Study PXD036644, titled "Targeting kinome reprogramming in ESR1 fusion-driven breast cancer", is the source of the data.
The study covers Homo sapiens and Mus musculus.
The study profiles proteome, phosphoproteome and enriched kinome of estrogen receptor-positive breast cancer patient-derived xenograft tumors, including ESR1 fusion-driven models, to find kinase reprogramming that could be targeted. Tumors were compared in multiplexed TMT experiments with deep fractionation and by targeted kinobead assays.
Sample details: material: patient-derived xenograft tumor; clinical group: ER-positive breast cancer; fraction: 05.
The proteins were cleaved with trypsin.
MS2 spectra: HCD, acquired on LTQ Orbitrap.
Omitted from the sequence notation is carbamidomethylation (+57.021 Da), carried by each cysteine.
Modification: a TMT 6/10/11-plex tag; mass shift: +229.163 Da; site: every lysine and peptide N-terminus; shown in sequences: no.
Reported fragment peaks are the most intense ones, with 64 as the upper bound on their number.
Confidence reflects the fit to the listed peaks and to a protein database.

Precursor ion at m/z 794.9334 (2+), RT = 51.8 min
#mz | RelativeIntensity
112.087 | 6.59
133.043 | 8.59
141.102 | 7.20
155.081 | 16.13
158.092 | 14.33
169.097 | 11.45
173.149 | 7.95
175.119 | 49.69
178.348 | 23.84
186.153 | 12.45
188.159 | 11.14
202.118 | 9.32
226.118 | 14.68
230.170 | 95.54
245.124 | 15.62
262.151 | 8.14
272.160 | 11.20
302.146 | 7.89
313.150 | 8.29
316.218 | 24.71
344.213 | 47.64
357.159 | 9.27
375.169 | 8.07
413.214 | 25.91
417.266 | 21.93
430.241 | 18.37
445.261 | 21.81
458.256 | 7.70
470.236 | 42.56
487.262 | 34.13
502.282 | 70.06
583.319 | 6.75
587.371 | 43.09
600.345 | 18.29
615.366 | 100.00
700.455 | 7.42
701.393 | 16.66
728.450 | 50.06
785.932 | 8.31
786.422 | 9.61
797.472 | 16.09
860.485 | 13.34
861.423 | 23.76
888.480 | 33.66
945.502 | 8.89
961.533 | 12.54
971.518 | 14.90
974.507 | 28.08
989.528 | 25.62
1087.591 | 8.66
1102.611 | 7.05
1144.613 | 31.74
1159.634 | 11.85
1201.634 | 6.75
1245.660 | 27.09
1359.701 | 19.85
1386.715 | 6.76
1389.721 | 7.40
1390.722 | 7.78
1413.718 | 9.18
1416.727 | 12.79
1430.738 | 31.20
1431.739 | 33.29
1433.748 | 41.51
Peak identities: b4 at 615.366, whole tag at 230.170, b3 at 502.282, b5 at 728.450, y1 at 175.119, b1 at 344.213, a4 at 587.371, y5-NH3 at 470.236, y5 at 487.262, b6 at 888.480, y11 at 1144.613, y9 at 974.507, y12 at 1245.660, y4-NH3 at 413.214, b7 at 989.528, a1 at 316.218, y8 at 861.423, a2 at 417.266, b2 at 445.261, y4 at 430.241, y6 at 600.345, y7 at 701.393, int(GP) at 155.081, y2-NH3 at 245.124, b7-H2O at 971.518, int(GPA) at 226.118, y1-NH3 at 158.092, a6 at 860.485, a7 at 961.533, b9 at 1159.634, int(PA) at 169.097, int(TGI) at 272.160, precursor-NH3(2+) at 786.422, int(ICT-H2O) at 357.159, y10 at 1087.591, immonium C(cam) at 133.043, precursor-H2O(2+) at 785.932, int(GPAS) at 313.150, y2 at 262.151, int(ICT) at 375.169, a5 at 700.455, int(PA-CO) at 141.102, b8 at 1102.611, y6-NH3 at 583.319, immonium R-NH3 at 112.087
Top candidate: NTGIICTIGPASR (0.99)
Modifications: only the fixed ones
Molecular formula: C64[13C]4H118N19[15N]O21S
Precursor error: -5.2 ppm
Bonds covered: 11 of 12
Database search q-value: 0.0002
Order not shown by the fragments: P10-A11